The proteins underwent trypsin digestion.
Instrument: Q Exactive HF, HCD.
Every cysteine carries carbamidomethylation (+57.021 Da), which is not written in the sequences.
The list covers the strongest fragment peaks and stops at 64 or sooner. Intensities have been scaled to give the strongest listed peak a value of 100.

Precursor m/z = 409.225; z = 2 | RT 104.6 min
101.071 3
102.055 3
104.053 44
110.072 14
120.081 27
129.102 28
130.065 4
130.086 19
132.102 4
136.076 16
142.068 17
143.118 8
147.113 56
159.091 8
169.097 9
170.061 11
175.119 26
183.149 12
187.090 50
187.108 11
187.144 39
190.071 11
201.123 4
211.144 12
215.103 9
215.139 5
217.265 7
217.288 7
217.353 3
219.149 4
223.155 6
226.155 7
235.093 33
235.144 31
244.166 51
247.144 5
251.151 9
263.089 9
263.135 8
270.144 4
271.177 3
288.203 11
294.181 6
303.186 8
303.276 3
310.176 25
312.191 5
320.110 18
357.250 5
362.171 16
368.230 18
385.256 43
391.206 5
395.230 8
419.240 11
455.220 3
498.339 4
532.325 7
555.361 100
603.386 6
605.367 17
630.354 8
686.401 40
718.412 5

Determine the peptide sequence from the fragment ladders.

The precursor is at m/z 409.225, its charge is 2+, and its neutral mass is 816.435 Da.

y ladder (C-terminus first), start = water + proton (19.018):
y1 175.119: +156.101 = R
y2 288.203: +113.084 = L/I
y3 385.256: +97.053 = P
y4 498.339: +113.083 = L/I
y5 555.361: +57.022 = G
y6 686.401: +131.040 = M
Intact peptide (MH+) less the final y ion: 131.04 = M

b ladder from the N-terminus, baseline proton = 1.007:
b2 263.089: +262.082 = perhaps D + F, or D + M(+15.99), or M + M (order unknown)
b3 320.110: +57.021 = G

Match = MMGIPIR, mass (calc.) = 816.435 Da. The steps do not tell L from I, so the letters chosen there are not shown by the ladders.

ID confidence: 99%
Interpreted peaks: y1 175.119; y2 288.203; y3 385.256; y4 498.339; y5 555.361; y6 686.401; b2 263.089; b3 320.110; y2-NH3 271.177; y3-NH3 368.230; a2 235.093; Imm-M 104.053
Apparently also in the isolation window: VDFVIPK (2+, m/z 409.24): y1 147.113; b2 215.103; y2 244.166; y3 357.250; b3 362.171; y5 603.386; y6 718.412